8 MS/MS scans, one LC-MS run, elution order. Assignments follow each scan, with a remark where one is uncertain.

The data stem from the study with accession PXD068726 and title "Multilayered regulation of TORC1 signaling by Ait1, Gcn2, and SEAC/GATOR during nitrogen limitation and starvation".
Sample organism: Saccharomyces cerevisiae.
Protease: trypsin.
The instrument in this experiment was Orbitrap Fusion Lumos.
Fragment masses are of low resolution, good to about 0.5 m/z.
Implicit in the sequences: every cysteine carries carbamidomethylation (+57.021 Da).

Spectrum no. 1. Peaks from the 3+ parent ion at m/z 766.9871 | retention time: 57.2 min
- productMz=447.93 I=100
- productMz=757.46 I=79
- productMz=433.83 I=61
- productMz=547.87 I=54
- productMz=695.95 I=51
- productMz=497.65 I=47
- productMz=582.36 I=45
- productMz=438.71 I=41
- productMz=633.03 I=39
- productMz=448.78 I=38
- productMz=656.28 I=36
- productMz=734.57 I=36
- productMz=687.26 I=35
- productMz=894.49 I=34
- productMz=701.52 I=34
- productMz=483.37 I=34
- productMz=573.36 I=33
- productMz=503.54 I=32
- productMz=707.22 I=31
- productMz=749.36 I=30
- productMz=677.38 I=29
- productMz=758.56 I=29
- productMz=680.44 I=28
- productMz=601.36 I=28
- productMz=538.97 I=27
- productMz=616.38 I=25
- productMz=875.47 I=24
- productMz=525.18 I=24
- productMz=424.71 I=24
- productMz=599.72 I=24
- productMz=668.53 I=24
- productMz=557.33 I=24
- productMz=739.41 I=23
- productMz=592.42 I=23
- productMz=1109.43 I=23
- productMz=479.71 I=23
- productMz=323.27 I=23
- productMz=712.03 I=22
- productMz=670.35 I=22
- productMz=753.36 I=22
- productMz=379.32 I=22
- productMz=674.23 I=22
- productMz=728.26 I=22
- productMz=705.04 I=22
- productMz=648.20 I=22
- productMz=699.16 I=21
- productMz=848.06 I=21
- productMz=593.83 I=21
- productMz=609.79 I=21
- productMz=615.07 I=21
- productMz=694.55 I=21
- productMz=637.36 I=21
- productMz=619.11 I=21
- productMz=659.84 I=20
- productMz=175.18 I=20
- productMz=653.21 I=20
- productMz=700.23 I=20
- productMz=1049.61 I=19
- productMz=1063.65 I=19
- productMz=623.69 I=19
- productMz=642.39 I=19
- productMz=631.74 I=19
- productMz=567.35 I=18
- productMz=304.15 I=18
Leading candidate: RSQQGLSHVTS(ph)TGSSSS(ph)M(ox)ER with an M+1 precursor (20%); else RSQQGLSHVTS(ph)TGSSS(ph)SM(ox)ER with an M+1 precursor (15%); else RSQQGLSHVTS(ph)TGS(ph)SSSM(ox)ER with an M+1 precursor (10%); else RSQQGLSHVTS(ph)TGSS(ph)SSM(ox)ER with an M+1 precursor (5%)
These differ only in where the modification sits.
Peak assignments for the leading candidate: 175.18 = y1; 304.15 = y2; 379.32 = b7^2; 447.93 = b8^2; 497.65 = b9^2; 538.97 = b10-H2O^2; 547.87 = b10^2; 557.33 = b5; 582.36 = b11-H3PO4^2; 631.74 = b11^2; 633.03 = b12-H3PO4^2; 642.39 = a6; 670.35 = b6; 701.52 = b13-H2O^2; 705.04 = b14-H3PO4^2 or y5; 739.41 = b7-H2O; 757.46 = b7; 758.56 = b7 isotope; 875.47 = b17-H3PO4^2; 894.49 = b8

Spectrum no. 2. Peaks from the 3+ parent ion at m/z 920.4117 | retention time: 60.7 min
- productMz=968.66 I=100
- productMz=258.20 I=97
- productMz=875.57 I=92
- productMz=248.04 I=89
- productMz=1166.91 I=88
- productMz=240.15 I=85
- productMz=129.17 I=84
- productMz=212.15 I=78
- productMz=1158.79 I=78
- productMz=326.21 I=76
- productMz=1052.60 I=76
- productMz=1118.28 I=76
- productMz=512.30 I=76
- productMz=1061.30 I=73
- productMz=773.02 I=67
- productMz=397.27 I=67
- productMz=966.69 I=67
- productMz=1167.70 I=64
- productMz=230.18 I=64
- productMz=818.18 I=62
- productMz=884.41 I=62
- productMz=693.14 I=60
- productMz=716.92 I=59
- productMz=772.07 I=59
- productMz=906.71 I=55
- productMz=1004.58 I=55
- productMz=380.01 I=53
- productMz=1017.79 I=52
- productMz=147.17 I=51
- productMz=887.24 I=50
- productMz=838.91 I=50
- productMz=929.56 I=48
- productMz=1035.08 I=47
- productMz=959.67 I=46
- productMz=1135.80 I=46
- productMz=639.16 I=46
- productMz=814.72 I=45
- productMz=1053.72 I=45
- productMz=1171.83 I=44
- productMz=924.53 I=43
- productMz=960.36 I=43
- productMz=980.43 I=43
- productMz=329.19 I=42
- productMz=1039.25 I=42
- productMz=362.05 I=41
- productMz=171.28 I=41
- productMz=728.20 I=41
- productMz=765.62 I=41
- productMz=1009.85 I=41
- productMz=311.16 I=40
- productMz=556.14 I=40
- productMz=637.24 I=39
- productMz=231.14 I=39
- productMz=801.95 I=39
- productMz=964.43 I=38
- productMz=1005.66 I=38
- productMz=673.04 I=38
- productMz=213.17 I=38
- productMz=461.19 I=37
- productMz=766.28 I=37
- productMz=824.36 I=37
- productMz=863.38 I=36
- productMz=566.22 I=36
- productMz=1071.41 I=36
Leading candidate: LGSAPNNAGEDSDNNSIRTTST(ph)NNTK with an M+1 precursor (35%); else LGSAPNNAGEDSDNNSIRTTS(ph)TNNTK with an M+1 precursor (35%); else LGSAPNNAGEDSDNNSIRTT(ph)STNNTK with an M+1 precursor (10%); else LGSAPNNAGEDSDNNS(ph)IRTTSTNNTK with an M+1 precursor (5%)
These differ only in where the modification sits.
Protein's organism: Saccharomyces cerevisiae
Peak assignments for the leading candidate: 147.17 = y1; 230.18 = a3; 248.04 = y2; 258.20 = b3; 329.19 = b4; 362.05 = y3; 766.28 = y13^2; 924.53 = y16^2; 1017.79 = y18^2; 1166.91 = y21^2

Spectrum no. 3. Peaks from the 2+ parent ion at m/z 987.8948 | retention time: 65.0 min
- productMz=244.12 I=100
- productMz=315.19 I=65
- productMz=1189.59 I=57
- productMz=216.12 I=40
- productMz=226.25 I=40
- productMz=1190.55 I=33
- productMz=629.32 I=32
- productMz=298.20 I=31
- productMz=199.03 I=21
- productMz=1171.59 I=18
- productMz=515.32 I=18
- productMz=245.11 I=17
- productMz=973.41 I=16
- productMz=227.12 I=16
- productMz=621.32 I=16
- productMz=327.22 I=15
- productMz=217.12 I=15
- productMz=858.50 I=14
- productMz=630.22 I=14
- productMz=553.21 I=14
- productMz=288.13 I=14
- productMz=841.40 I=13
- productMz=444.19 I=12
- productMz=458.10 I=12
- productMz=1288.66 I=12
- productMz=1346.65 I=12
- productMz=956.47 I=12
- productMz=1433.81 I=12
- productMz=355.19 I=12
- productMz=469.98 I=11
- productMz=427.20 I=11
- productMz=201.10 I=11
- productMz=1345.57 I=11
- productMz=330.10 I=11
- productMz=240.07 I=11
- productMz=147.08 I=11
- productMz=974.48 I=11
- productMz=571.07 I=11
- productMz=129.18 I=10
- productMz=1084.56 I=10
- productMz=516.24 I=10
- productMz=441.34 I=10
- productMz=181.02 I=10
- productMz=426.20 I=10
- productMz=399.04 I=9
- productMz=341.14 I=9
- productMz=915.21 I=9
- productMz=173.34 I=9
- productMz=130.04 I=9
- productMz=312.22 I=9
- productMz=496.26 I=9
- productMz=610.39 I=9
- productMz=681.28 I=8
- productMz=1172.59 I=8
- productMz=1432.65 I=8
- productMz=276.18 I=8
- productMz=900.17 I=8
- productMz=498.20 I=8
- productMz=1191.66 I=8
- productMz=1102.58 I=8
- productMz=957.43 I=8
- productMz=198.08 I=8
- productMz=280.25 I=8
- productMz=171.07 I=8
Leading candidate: NEAESGVSEDNDNGS(ph)LEK with an M+1 precursor (99%)
Calculated monoisotopic mass: 1972.7535 Da
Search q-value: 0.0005
Protein's organism: Saccharomyces cerevisiae
Peak assignments: 129.18 = y1-H2O; 147.08 = y1; 216.12 = a2; 226.25 = b2-H2O; 244.12 = b2; 276.18 = y2; 298.20 = b3-NH3; 315.19 = b3; 426.20 = b4-H2O; 427.20 = b4-NH3; 444.19 = b4; 458.10 = y4-H3PO4; 515.32 = y5-H3PO4; 571.07 = b6-NH3; 629.32 = y6-H3PO4; 630.22 = y6-H3PO4 isotope; 858.50 = y8-H3PO4; 956.47 = y8; 957.43 = y8 isotope; 973.41 = y9-H3PO4; 974.48 = y9-H3PO4 isotope; 1102.58 = y10-H3PO4; 1189.59 = y11-H3PO4; 1190.55 = y11-H3PO4 isotope; 1288.66 = y12-H3PO4; 1345.57 = y13-H3PO4; 1432.65 = y14-H3PO4

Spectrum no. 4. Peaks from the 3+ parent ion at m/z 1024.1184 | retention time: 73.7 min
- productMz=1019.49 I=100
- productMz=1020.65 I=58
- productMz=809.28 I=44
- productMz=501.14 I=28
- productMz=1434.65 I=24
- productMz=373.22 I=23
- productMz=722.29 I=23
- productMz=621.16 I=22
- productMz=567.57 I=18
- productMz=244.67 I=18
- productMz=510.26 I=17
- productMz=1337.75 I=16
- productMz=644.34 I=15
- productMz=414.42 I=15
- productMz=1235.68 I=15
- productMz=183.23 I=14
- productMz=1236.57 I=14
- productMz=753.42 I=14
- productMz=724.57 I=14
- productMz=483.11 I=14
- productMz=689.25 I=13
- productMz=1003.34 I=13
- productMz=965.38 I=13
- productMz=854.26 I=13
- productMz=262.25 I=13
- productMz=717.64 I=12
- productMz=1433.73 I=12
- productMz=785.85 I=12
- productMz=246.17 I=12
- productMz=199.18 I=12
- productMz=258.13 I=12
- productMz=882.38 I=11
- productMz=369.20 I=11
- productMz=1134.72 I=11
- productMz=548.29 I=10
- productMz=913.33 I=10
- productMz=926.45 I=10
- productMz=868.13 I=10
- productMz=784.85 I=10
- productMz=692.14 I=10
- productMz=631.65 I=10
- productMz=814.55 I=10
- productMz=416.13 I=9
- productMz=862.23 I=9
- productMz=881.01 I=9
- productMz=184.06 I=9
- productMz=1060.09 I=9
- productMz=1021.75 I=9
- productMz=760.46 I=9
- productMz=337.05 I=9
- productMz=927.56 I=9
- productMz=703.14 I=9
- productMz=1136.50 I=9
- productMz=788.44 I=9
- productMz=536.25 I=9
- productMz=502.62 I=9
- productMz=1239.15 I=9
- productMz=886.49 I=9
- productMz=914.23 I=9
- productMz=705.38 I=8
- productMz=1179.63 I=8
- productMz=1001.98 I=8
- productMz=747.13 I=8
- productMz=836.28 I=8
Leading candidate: DEQQSSQSNDSSANASPTTDPISTGSNTSR with an M+1 precursor (90%)
Calculated monoisotopic mass: 3068.3039 Da
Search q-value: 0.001
Protein's organism: Saccharomyces cerevisiae
Peak assignments: 262.25 = y2; 373.22 = b3; 483.11 = b4-H2O; 501.14 = b4; 510.26 = y10^2; 621.16 = y6; 722.29 = y7; 809.28 = y8; 1019.49 = y10; 1020.65 = y10 isotope; 1235.68 = y12; 1236.57 = y12 isotope; 1433.73 = y14

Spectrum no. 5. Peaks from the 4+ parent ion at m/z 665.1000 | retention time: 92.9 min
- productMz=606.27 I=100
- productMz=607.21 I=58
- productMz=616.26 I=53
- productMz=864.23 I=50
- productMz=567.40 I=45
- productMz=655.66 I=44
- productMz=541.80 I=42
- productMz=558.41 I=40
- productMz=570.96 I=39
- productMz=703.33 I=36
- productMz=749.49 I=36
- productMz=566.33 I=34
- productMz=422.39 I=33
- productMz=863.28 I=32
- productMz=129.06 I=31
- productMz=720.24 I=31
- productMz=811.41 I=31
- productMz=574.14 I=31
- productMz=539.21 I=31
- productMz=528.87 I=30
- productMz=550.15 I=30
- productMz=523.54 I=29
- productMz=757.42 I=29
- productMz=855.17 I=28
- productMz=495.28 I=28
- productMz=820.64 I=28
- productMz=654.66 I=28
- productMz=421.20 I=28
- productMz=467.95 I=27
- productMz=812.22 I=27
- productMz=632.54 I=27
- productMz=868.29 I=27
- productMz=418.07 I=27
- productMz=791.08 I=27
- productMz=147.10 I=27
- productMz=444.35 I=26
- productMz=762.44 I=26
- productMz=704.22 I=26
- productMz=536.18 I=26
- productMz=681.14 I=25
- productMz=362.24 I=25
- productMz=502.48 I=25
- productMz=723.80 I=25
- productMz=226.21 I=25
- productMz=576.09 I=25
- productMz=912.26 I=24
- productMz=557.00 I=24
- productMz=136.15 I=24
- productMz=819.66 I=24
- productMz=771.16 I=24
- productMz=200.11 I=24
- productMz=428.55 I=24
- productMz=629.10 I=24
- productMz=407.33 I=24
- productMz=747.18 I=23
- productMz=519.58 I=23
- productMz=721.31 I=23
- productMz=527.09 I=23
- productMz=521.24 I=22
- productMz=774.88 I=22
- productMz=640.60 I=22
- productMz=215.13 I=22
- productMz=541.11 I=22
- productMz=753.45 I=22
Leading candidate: KPPHSQGKIS(ph)PVSESLAINPFSQK with an M+1 precursor (45%); else KPPHS(ph)QGKISPVSESLAINPFSQK with an M+1 precursor (25%); else KPPHSQGKISPVS(ph)ESLAINPFSQK with an M+1 precursor (5%)
These differ only in where the modification sits.
Peak assignments for the leading candidate: 129.06 = y1-H2O; 147.10 = y1; 226.21 = b2; 362.24 = y3; 570.96 = b10^2; 606.27 = y5; 640.60 = parent-H3PO4^4; 720.24 = y6; 811.41 = y22^3 or b15-H2O^2; 820.64 = b15^2

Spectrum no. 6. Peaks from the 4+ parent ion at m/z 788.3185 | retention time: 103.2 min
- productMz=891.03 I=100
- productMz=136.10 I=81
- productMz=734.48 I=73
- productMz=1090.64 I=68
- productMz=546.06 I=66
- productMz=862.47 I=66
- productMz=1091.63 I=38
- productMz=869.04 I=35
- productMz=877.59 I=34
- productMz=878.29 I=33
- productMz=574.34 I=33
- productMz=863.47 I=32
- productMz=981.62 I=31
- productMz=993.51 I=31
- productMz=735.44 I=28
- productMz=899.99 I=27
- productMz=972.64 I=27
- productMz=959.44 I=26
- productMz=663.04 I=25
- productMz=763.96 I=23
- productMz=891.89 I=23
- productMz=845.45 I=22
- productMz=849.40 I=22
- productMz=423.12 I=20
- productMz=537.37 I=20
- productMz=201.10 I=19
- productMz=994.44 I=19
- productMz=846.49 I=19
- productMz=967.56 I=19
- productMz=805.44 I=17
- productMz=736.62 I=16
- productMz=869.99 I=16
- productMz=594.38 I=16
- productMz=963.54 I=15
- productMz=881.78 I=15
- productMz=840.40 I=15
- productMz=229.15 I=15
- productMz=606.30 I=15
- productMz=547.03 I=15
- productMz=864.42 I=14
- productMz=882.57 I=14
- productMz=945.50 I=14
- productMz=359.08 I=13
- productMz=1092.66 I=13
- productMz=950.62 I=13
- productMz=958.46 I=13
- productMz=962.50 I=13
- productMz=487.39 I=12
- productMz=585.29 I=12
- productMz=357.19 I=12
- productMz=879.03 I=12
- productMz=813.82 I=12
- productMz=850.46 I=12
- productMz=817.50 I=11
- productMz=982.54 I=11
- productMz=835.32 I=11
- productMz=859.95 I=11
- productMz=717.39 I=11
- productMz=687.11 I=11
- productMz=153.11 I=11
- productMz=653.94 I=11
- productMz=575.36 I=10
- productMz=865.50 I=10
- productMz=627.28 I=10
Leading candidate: S(ph)DEEHTFETADAGSS(ph)ATYPMQCSALRK with an M+1 precursor (20%); else SDEEHTFET(ph)ADAGSS(ph)ATYPMQCSALRK with an M+1 precursor (15%); else S(ph)DEEHTFETADAGS(ph)SATYPMQCSALRK with an M+1 precursor (10%); else S(ph)DEEHTFET(ph)ADAGSSATYPMQCSALRK with an M+1 precursor (10%)
These differ only in where the modification sits.
Peak assignments for the leading candidate: 136.10 = imm. Y; 487.39 = y4; 546.06 = y9^2; 574.34 = y5; 575.36 = y5 isotope; 627.28 = y10^2; 717.39 = y6-NH3; 734.48 = y6; 735.44 = y6 isotope; 763.96 = parent-H3PO4^4; 813.82 = b15-H3PO4^2; 840.40 = y14^2; 845.45 = y7-NH3; 849.40 = b16-H3PO4^2; 862.47 = y7; 863.47 = y7 isotope; 869.04 = y15^2; 899.99 = b17-H3PO4^2; 981.62 = b18-H3PO4^2; 993.51 = y8; 994.44 = y8 isotope; 1090.64 = y9; 1091.63 = y9 isotope

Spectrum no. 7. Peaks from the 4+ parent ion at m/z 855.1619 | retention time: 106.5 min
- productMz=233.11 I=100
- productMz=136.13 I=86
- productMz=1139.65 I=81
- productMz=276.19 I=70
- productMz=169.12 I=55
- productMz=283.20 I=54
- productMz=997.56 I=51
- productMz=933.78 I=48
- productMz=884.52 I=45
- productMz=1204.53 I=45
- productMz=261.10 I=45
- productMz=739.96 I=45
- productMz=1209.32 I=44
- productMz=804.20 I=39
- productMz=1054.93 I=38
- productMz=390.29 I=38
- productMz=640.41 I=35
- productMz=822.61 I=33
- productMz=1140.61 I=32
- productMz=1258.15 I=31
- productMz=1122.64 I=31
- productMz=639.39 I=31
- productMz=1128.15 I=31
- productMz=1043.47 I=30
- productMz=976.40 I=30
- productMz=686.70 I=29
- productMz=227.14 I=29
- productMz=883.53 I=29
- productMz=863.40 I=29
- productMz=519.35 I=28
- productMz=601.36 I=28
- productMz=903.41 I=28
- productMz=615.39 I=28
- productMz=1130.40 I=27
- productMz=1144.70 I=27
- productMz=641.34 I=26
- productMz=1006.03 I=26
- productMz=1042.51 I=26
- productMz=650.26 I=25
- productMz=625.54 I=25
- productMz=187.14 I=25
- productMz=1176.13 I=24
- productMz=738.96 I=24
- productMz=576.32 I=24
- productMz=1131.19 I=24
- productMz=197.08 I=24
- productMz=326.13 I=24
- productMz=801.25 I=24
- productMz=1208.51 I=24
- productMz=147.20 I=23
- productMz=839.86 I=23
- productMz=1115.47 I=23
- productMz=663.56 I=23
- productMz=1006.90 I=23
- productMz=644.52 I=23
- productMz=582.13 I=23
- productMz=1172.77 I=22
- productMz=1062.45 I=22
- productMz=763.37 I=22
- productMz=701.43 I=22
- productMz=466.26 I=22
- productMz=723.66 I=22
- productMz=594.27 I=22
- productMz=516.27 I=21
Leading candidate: M(ox)LEEGNNVYEIQDLEKRS(ph)PVIGSSLENEK with an M+1 precursor (98%)
Calculated monoisotopic mass: 3415.5854 Da
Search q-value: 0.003
Protein's organism: Saccharomyces cerevisiae
Peak assignments: 136.13 = imm. Y; 147.20 = y1; 233.11 = a2; 261.10 = b2; 276.19 = y2; 390.29 = y3; 519.35 = y4 or b4; 576.32 = b5; 615.39 = y5-NH3; 701.43 = y6-H2O; 763.37 = y14-H3PO4^2; 804.20 = b7; 863.40 = y8; 884.52 = y16-H3PO4^2; 903.41 = b8; 933.78 = y16^2; 976.40 = y9; 1006.03 = y18-H3PO4^2; 1054.93 = y18^2; 1122.64 = b19-H3PO4^2; 1176.13 = y20^2

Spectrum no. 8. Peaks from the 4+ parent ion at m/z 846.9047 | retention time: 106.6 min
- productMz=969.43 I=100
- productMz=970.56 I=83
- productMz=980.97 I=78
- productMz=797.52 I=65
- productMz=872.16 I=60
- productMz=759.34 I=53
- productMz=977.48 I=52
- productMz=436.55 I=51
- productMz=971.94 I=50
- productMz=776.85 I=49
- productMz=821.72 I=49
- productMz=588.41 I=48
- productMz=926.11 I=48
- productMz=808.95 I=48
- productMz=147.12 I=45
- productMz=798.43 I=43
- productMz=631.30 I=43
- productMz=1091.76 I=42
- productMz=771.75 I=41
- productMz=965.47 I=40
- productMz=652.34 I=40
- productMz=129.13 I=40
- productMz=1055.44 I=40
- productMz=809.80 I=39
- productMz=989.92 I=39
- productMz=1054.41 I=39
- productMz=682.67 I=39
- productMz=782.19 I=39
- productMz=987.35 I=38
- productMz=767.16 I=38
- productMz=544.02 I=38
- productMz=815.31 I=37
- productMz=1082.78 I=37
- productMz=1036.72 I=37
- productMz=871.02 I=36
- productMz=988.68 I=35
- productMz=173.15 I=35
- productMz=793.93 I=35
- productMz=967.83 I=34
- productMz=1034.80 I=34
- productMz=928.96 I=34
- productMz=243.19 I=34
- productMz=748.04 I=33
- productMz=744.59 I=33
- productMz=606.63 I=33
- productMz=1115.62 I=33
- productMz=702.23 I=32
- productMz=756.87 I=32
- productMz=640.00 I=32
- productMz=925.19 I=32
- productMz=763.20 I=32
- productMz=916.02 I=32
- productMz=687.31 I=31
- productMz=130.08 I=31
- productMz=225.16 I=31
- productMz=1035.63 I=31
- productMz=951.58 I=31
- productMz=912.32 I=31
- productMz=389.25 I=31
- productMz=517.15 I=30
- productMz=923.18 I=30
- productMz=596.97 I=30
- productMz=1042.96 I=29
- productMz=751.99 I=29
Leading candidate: SLSHSGLDDGLEQGLNRS(ph)LS(ph)GLDLQNQNKK with an M+1 precursor (85%)
Calculated monoisotopic mass: 3382.5556 Da
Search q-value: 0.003
Protein's organism: Saccharomyces cerevisiae
Peak assignments: 129.13 = y1-H2O; 147.12 = y1; 173.15 = a2; 389.25 = y3; 517.15 = y4; 631.30 = y5; 759.34 = y6; 912.32 = b9; 969.43 = b10; 987.35 = y8 or y26^3